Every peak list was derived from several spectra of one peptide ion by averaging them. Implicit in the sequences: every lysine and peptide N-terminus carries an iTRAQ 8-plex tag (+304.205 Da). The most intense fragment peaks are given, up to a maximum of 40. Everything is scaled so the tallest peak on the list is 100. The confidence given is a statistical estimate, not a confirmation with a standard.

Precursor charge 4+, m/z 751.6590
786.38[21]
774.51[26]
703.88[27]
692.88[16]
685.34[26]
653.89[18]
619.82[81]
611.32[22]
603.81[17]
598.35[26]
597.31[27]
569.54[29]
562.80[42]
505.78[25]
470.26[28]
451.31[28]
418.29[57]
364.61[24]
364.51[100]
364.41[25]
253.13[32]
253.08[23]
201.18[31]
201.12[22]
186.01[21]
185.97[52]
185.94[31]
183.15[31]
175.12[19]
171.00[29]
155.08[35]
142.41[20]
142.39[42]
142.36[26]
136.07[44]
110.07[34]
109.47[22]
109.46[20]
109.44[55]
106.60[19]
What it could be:
#1 VGHVNQANNMYLFPGIGLGTLLSGAR [0.90]
Theoretical neutral mass: 3002.6067 Da; Explained intensity: 27%; From protein: NAD-dependent malic enzyme 2, mitochondrial (NAD-ME2, Q8L7K9); Stretches of unproven order: V1-H3, V4-Q6, Y11-A25
Annotated peaks:
- b9++, 619.82
- immonium Y, 136.07
- b8++, 562.80
- immonium H, 110.07
- b6++, 470.26
- b3+, 598.35
- b10++, 685.34
- b7++, 505.78
- b9-NH3++, 611.32
- y1+, 175.12

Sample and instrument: The material is from Arabidopsis thaliana. Note that fragmentation was by HCD.